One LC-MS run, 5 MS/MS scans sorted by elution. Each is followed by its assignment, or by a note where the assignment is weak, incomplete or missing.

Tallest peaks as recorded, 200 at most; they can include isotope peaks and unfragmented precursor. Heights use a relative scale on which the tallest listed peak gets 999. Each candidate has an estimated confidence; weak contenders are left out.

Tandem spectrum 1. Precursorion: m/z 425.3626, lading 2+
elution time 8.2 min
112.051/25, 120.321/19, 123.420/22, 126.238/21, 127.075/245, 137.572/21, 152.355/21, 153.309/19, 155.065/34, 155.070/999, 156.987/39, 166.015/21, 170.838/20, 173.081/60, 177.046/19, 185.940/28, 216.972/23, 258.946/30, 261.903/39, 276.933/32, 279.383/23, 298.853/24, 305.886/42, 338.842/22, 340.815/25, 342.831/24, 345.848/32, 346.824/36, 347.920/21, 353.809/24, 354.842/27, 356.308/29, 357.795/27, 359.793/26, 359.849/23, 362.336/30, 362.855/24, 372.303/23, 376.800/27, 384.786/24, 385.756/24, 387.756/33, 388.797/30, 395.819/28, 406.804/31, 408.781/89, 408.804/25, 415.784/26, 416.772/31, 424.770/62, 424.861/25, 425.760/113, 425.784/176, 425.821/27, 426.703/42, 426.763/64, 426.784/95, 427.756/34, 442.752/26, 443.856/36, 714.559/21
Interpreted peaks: no assignments
Leading candidate: no reliable match

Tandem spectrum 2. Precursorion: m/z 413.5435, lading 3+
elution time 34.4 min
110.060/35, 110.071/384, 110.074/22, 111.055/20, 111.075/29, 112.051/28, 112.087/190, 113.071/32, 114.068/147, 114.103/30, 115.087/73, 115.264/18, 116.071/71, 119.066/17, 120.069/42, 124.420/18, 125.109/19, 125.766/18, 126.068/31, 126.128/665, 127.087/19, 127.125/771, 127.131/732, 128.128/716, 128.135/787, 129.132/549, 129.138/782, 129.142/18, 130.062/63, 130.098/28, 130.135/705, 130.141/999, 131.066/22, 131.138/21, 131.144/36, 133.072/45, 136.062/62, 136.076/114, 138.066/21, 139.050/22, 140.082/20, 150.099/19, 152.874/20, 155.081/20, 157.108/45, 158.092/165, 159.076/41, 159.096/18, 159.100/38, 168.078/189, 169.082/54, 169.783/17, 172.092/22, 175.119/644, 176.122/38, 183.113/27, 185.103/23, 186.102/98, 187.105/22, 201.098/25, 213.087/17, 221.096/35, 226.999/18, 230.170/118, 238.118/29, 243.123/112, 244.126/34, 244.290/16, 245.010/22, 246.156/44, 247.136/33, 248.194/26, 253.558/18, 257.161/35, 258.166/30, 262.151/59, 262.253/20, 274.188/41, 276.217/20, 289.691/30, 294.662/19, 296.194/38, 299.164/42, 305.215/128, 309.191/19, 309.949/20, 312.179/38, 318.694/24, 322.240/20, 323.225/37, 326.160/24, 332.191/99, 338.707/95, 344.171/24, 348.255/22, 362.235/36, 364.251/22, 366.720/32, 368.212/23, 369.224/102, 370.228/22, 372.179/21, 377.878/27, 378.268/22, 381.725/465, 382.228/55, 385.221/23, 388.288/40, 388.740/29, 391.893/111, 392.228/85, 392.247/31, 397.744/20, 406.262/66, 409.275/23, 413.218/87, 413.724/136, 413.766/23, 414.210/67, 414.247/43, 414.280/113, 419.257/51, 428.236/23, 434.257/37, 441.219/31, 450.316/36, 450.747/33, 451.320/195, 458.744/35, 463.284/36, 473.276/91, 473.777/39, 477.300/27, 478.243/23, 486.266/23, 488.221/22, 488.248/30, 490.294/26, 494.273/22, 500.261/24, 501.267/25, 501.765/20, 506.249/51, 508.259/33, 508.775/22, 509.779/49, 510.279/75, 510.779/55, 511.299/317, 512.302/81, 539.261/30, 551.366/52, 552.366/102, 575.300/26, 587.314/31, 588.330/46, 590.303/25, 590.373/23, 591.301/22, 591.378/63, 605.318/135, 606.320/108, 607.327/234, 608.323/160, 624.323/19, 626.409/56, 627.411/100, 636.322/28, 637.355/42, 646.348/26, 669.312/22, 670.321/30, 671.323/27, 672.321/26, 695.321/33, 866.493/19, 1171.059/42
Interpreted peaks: no assignments
Leading candidate: no reliable match

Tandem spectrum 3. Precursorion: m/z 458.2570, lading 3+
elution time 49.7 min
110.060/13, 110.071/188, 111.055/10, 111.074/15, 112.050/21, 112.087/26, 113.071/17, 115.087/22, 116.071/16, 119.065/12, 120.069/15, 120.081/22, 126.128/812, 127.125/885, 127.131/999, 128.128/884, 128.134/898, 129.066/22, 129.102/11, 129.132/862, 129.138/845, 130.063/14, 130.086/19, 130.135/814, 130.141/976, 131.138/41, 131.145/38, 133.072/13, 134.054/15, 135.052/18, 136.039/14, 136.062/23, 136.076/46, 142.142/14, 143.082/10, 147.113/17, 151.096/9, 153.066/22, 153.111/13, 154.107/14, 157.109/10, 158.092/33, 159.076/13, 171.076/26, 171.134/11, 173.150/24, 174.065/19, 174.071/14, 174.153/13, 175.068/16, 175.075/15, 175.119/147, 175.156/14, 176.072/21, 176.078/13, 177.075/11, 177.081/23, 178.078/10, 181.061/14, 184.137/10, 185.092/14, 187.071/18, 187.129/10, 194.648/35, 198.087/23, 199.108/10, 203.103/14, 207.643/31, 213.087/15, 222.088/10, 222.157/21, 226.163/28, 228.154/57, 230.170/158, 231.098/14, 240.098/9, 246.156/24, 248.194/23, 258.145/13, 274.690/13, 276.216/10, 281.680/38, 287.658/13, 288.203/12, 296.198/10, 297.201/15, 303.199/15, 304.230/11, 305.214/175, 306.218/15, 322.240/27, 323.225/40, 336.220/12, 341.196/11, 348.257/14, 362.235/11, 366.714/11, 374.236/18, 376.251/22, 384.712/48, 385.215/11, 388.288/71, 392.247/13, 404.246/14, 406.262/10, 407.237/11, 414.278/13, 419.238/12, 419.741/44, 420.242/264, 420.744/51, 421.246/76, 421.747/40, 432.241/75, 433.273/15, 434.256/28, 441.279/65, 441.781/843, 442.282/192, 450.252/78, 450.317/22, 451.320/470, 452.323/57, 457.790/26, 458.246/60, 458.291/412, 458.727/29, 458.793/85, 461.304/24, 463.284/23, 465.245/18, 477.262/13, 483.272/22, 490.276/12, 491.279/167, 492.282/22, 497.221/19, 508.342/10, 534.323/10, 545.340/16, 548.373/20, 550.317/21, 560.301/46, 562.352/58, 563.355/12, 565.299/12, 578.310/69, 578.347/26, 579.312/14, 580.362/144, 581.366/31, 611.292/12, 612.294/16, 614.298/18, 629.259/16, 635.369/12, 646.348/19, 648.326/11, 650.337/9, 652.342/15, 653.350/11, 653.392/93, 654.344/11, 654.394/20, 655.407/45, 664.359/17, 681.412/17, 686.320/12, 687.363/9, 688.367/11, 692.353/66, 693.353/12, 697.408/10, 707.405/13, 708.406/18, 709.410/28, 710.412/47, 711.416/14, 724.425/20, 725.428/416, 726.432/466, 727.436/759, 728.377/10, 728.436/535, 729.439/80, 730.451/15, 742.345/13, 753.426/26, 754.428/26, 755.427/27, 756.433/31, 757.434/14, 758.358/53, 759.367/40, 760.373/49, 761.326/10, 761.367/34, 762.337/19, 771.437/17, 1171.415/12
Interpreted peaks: no assignments
Leading candidate: not identified

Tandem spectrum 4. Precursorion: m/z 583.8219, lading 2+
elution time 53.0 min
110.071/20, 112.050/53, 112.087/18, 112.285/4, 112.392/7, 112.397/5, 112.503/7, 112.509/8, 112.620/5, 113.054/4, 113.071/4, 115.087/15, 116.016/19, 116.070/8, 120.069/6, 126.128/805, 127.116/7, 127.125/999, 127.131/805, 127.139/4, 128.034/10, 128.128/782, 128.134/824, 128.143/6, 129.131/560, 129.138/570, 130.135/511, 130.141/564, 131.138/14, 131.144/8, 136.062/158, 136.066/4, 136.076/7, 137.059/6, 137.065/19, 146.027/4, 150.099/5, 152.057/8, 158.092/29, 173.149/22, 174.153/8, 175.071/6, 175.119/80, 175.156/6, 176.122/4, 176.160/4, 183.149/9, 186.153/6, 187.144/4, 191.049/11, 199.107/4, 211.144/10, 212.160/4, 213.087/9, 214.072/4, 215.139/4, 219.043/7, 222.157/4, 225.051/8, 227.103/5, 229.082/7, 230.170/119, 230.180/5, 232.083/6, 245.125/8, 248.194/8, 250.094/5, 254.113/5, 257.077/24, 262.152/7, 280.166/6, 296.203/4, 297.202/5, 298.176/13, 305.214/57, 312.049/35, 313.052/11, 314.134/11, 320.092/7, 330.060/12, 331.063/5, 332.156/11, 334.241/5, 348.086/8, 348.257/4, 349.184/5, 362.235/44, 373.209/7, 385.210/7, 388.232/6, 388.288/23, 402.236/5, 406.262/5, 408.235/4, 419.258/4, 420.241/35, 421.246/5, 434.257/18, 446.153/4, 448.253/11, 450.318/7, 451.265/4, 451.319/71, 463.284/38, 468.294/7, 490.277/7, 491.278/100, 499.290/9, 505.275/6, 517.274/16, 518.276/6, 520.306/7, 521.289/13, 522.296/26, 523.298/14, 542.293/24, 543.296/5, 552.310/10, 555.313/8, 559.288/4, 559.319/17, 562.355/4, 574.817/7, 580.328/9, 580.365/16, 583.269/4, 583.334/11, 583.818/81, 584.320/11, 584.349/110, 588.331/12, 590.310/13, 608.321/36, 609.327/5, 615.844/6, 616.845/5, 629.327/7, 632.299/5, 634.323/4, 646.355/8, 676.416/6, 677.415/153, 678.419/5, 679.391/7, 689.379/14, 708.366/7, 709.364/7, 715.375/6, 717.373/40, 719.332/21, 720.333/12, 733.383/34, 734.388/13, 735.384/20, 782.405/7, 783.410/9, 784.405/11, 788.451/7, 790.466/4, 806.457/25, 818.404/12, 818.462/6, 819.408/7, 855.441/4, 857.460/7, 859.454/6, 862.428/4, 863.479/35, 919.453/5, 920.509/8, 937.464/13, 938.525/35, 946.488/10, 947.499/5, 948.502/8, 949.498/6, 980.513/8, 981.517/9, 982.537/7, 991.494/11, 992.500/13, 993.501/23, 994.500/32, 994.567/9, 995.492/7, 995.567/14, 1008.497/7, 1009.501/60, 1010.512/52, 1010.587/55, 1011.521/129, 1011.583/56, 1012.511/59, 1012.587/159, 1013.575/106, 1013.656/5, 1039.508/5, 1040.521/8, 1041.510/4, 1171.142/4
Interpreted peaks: 175.119 -> y1+; 262.152 -> y2+; 349.184 -> y3+; 559.319 -> y5+; 280.166 -> y5++; 646.355 -> y6+; 733.383 -> y7+; 434.257 -> b1+; 521.289 -> b2+; 608.321 -> b3+; 818.462 -> b5+; 158.092 -> y1-NH3+; 245.125 -> y2-NH3+; 332.156 -> y3-NH3+; 542.293 -> y5-NH3+; 629.327 -> y6-NH3+; 715.375 -> y7-H2O+; 590.310 -> b3-H2O+; 406.262 -> a1+; 580.328 -> a3+; 790.466 -> a5+; 574.817 -> precursor-H2O++; 583.818 -> precursor++; 112.087 -> immonium R-NH3; 305.214 -> whole tag; 126.128 -> tag reporter; 127.125 -> tag reporter; 127.131 -> tag reporter; 127.139 -> tag reporter; 128.128 -> tag reporter; 128.134 -> tag reporter; 128.143 -> tag reporter; 129.131 -> tag reporter; 129.138 -> tag reporter; 130.135 -> tag reporter; 130.141 -> tag reporter; 131.138 -> tag reporter; 131.144 -> tag reporter; 176.122 -> y1+ 13C; 543.296 -> y5-NH3+ 13C; 584.320 -> precursor++ 13C; 609.327 -> b3+ 13C; 734.388 -> y7+ 13C
Leading candidate: [TMTpro]-ESSPLSSR
How sure: 75%

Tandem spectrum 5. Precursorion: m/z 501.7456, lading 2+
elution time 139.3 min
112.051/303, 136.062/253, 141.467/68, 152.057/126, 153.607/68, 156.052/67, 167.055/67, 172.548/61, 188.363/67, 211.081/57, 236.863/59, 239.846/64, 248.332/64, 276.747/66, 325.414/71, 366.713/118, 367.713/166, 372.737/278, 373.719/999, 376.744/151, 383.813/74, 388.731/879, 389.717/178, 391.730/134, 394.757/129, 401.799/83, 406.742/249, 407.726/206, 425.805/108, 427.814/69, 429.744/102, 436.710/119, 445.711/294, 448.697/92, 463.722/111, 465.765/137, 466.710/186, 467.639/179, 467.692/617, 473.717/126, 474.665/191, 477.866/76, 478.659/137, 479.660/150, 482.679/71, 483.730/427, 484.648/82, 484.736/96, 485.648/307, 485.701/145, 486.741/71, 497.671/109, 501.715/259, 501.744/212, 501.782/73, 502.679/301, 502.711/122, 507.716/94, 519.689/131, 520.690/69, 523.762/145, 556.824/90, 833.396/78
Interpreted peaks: no assignments
Leading candidate: not identified

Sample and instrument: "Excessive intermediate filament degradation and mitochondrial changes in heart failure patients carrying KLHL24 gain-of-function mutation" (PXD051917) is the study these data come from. Source species: Homo sapiens. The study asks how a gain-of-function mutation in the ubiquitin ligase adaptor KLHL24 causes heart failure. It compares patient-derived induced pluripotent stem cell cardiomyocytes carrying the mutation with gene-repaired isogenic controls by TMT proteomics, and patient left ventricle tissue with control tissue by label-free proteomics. The protease used was trypsin. Fragment spectra were generated by HCD and measured on Orbitrap Exploris 480.